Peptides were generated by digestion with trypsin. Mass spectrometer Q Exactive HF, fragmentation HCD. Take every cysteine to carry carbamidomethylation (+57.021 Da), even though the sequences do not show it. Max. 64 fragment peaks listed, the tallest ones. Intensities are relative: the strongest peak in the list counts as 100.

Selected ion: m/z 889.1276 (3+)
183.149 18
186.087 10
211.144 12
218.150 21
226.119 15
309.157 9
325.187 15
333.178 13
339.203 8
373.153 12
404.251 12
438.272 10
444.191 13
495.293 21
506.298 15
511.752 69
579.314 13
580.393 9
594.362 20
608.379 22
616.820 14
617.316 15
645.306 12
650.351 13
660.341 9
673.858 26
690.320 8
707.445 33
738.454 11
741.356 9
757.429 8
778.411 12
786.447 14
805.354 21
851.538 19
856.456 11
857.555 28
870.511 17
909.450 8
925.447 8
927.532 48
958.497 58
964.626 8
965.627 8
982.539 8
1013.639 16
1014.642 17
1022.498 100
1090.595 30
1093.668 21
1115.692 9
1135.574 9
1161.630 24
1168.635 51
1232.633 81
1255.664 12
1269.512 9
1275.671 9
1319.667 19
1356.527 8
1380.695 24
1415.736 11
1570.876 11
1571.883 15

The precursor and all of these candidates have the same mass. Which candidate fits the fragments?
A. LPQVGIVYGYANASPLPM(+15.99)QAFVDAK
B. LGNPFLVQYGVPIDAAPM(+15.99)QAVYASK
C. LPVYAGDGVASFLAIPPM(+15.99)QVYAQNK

Pick A, LPQVGIVYGYANASPLPM(+15.99)QAFVDAK.

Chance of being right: 99%
Assigned peaks:
1022.498 y9
1232.633 y11
511.752 y9^2+
958.497 y9-CH4SO
1168.635 y11-CH4SO
927.532 b9
707.445 b7
1090.595 b10
1161.630 b11
608.379 b6
495.293 b5
218.150 y2
594.362 internal PQVGIV
1319.667 y12
183.149 a2
870.511 b8
617.316 y11^2+ isotope
325.187 internal PQV
226.119 internal PQ
616.820 y11^2+
444.191 internal PM(+15.99)QA
333.178 y3
579.314 y5
650.351 y6
1255.664 y12-CH4SO
211.144 b2
778.411 y7
373.153 internal PM(+15.99)Q
1415.736 b14-H2O
186.087 internal AN
438.272 b4
660.341 y12^2+
1135.574 y10
1275.671 b12
925.447 y8
339.203 b3
Likely also present: GLLKPGATIIEPTSGNTGVGLALVSAVK, charge 3, m/z 888.51; its peaks: y4 404.251, b8 738.454, b9 851.538, b10 964.626, y11 1013.639, b11 1093.668, y17 1570.876